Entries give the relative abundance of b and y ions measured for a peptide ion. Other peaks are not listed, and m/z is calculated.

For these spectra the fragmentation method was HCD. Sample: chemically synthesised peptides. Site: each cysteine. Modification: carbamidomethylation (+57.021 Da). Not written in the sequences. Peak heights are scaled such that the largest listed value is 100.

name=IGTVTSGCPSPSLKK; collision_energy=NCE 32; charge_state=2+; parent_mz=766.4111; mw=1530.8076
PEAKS
peak 147.11 9 y1, peak 171.11 12 b2, peak 272.16 37 b3, peak 275.21 11 y2, peak 371.23 3 b4
peak 388.29 2 y3, peak 472.28 2 b5, peak 475.32 2 y4, peak 530.78 3 y10^2, peak 572.38 30 y5
peak 581.30 18 y11^2, peak 630.83 12 y12^2, peak 659.41 5 y6, peak 681.36 7 y13^2, peak 709.87 16 y14^2
peak 756.46 55 y7, peak 776.36 3 b8, peak 916.49 15 y8, peak 960.45 3 b10, peak 973.51 46 y9
peak 1060.55 67 y10, peak 1161.59 100 y11, peak 1260.66 11 y12, peak 1361.71 3 y13, peak 1418.73 5 y14
//

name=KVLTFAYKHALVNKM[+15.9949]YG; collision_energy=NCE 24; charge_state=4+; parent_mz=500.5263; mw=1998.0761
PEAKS
peak 228.17 4 b2, peak 239.10 19 y2, peak 314.64 8 y5^2, peak 341.25 8 b3, peak 364.18 31 y6^2
peak 386.14 12 y3, peak 387.23 23 b10^3, peak 420.72 8 y7^2, peak 424.92 50 b11^3, peak 442.30 19 b4
peak 447.23 4 y11^3, peak 456.24 8 y8^2, peak 457.94 31 b12^3, peak 470.91 8 y12^3, peak 495.96 8 b13^3
peak 514.23 15 y4, peak 519.93 8 y13^3, peak 524.77 4 y9^2, peak 538.66 12 b14^3, peak 544.82 23 b9^2
peak 553.62 8 y14^3, peak 580.33 100 b10^2, peak 587.67 8 b15^3, peak 588.81 12 y10^2, peak 589.37 27 b5
peak 591.31 35 y15^3, peak 624.33 46 y16^3, peak 628.28 100 y5, peak 636.88 96 b11^2, peak 642.02 8 b16^3
peak 660.41 8 b6, peak 670.34 31 y11^2, peak 686.41 8 b12^2, peak 705.86 31 y12^2, peak 727.34 69 y6
peak 743.43 4 b13^2, peak 779.40 8 y13^2, peak 807.48 12 b14^2, peak 829.92 12 y14^2, peak 840.43 8 y7
//

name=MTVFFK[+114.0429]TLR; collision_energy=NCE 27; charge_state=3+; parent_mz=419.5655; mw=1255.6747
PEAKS
peak 175.12 23 y1, peak 233.10 37 b2, peak 288.20 22 y2, peak 316.20 15 y4^2, peak 332.16 10 b3
peak 389.25 100 y3, peak 389.73 42 y5^2, peak 463.27 73 y6^2, peak 479.23 7 b4, peak 512.80 13 y7^2
peak 563.32 8 y8^2, peak 626.30 3 b5, peak 631.39 63 y4, peak 778.46 84 y5, peak 925.53 93 y6
peak 1024.59 2 y7
//

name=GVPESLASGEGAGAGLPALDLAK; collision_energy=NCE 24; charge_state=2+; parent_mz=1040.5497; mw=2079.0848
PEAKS
peak 147.11 3 y1, peak 218.15 5 y2, peak 331.23 6 y3, peak 383.19 2 b4, peak 446.26 9 y4
peak 470.22 4 b5, peak 559.34 5 y5, peak 583.31 9 b6, peak 654.35 13 b7, peak 727.43 47 y7
peak 741.38 10 b8, peak 798.40 3 b9, peak 805.94 1 y18^2, peak 840.52 4 y8, peak 897.54 18 y9
peak 927.44 10 b10, peak 962.50 100 y21^2, peak 968.58 7 y10, peak 984.46 4 b11, peak 1025.60 29 y11
peak 1055.50 10 b12, peak 1096.64 7 y12, peak 1112.52 2 b13, peak 1153.66 23 y13, peak 1183.56 6 b14
peak 1240.58 3 b15, peak 1282.70 5 y14, peak 1339.72 18 y15, peak 1353.66 13 b16, peak 1426.75 25 y16
peak 1497.79 17 y17, peak 1610.87 3 y18, peak 1697.91 3 y19
//

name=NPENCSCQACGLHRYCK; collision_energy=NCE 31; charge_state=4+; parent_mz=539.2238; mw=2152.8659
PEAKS
peak 147.11 4 y1, peak 212.10 6 b2, peak 307.14 6 y2, peak 341.15 10 b3, peak 365.17 1 y8^3
peak 382.19 4 y5^2, peak 388.85 1 y9^3, peak 455.19 13 b4, peak 467.24 13 y7^2, peak 470.21 4 y3
peak 484.88 8 y11^3, peak 547.26 57 y8^2, peak 582.77 100 y9^2, peak 615.22 16 b5, peak 626.31 8 y4
peak 646.80 52 y10^2, peak 680.61 4 y16^3, peak 702.25 13 b6, peak 726.82 36 y11^2, peak 763.37 13 y5
peak 770.33 8 y12^2, peak 850.35 1 y13^2, peak 862.28 2 b7, peak 876.45 2 y6, peak 933.47 7 y7
peak 1093.50 4 y8, peak 1164.54 1 y9
//

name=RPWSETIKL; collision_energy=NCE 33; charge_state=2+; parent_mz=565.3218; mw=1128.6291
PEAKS
peak 132.10 4 y1, peak 254.16 5 b2, peak 260.20 44 y2, peak 373.28 2 y3, peak 379.19 6 b6^2
peak 440.24 4 b3, peak 474.33 1 y4, peak 499.77 3 b8^2, peak 527.27 3 b4, peak 656.32 21 b5
peak 757.36 64 b6, peak 870.45 100 b7, peak 973.54 2 y8, peak 998.54 5 b8
//

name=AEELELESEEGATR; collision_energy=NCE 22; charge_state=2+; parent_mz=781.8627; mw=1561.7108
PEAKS
peak 175.12 6 y1, peak 201.09 26 b2, peak 276.17 18 y2, peak 330.13 46 b3, peak 347.20 9 y3
peak 404.23 29 y4, peak 443.21 35 b4, peak 533.27 27 y5, peak 572.26 60 b5, peak 617.30 6 y11^2
peak 662.31 24 y6, peak 681.82 22 y12^2, peak 685.34 46 b6, peak 749.34 92 y7, peak 814.38 38 b7
peak 878.39 96 y8, peak 901.41 11 b8, peak 991.47 100 y9, peak 1030.46 7 b9, peak 1120.51 65 y10
peak 1159.50 12 b10, peak 1216.52 5 b11, peak 1233.60 25 y11, peak 1287.56 7 b12, peak 1362.64 8 y12
peak 1388.61 2 b13
//

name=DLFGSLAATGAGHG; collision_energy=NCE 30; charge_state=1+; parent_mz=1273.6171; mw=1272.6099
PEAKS
peak 213.10 22 y2, peak 229.12 8 b2, peak 270.12 21 y3, peak 341.16 12 y4, peak 376.19 5 b3
peak 398.18 43 y5, peak 433.21 5 b4, peak 499.23 100 y6, peak 520.24 14 b5, peak 570.26 72 y7
peak 633.32 9 b6, peak 641.30 58 y8, peak 704.36 26 b7, peak 754.38 15 y9, peak 775.40 10 b8
peak 841.42 11 y10, peak 898.44 22 y11, peak 933.47 6 b10, peak 1045.51 13 y12, peak 1158.59 15 y13
peak 1198.59 14 b13
//

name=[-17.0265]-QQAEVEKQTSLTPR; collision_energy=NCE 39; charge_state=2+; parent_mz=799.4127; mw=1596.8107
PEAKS
peak 175.12 12 y1, peak 240.10 75 b2, peak 272.17 30 y2, peak 311.14 100 b3, peak 373.22 12 y3
peak 440.18 40 b4, peak 465.77 5 y8^2, peak 486.30 7 y4, peak 539.25 6 b5, peak 573.34 20 y5
peak 579.83 2 y10^2, peak 674.38 40 y6, peak 679.87 1 y12^2, peak 802.44 50 y7, peak 924.44 2 b8
peak 930.54 41 y8, peak 1059.58 47 y9, peak 1158.65 20 y10, peak 1287.69 7 y11, peak 1358.73 3 y12
//

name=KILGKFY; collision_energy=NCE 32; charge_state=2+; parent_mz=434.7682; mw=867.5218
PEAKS
peak 182.08 87 y1, peak 242.19 20 b2, peak 329.15 73 y2, peak 344.23 7 b6^2, peak 355.27 20 b3
peak 412.29 40 b4, peak 457.24 53 y3, peak 514.27 67 y4, peak 540.39 40 b5, peak 627.35 100 y5
peak 687.46 13 b6, peak 740.43 33 y6
//

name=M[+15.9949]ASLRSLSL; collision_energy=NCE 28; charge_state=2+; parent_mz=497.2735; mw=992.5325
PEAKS
peak 132.10 25 y1, peak 219.08 43 b2, peak 219.13 54 y2, peak 288.15 2 b5^2, peak 306.11 7 b3
peak 331.67 8 b6^2, peak 388.21 8 b7^2, peak 431.73 19 b8^2, peak 575.35 13 y5, peak 662.33 9 b6
peak 688.44 27 y6, peak 775.47 100 y7, peak 846.50 28 y8, peak 862.45 24 b8
//

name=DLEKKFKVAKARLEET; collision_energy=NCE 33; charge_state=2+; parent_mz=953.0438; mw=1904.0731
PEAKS
peak 229.12 47 b2, peak 358.16 24 b3, peak 486.26 6 b4, peak 614.35 39 b5, peak 646.37 12 y11^2
peak 647.34 8 y5, peak 707.93 10 b12^2, peak 710.42 26 y12^2, peak 718.37 22 y6, peak 761.42 47 b6
peak 774.47 70 y13^2, peak 828.99 34 b14^2, peak 838.99 29 y14^2, peak 846.47 27 y7, peak 889.51 7 b7
peak 893.51 34 b15^2, peak 895.53 46 y15^2, peak 917.51 85 y8, peak 988.58 20 b8, peak 1016.57 79 y9
peak 1059.62 6 b9, peak 1144.67 79 y10, peak 1291.74 100 y11, peak 1419.83 35 y12
//